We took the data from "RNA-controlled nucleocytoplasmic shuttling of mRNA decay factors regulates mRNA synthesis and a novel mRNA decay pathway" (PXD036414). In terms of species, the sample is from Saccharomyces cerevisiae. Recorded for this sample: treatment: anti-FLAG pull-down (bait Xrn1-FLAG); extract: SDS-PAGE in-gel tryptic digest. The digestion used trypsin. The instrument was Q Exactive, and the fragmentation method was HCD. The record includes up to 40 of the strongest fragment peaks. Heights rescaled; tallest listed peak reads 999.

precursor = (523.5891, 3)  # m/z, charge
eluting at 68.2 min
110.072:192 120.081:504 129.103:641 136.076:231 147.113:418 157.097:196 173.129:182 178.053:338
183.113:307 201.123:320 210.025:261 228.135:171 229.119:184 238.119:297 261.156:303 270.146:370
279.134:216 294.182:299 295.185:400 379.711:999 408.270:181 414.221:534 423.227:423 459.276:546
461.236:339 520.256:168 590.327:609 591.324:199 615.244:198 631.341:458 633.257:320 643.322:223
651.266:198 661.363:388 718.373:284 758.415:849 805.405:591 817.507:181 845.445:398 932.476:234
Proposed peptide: TM(ox)AETTISSGLAENK [almost certain, 99%]
Monoisotopic mass: 1567.7400 Da
Mass error: +3.5 ppm
Matched intensity: 25%
Backbone bonds with an ion: 7 of 14
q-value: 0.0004
Organism: Saccharomyces cerevisiae
Stretches of unproven order: T1-T6, G10-L11, A12-E13
Peak identities: y1 147.11; y2 261.16; y4 461.24; y6 631.34; y7 718.37; y8 805.41; b6 651.27; y1-H2O 129.10; b6-H2O 633.26
Likely also present: LSSPATLNSR, charge 2, m/z 523.29; its peaks: b2 201.12; y5 590.33; y6 661.36; y7 758.42; y8 845.45; y9 932.48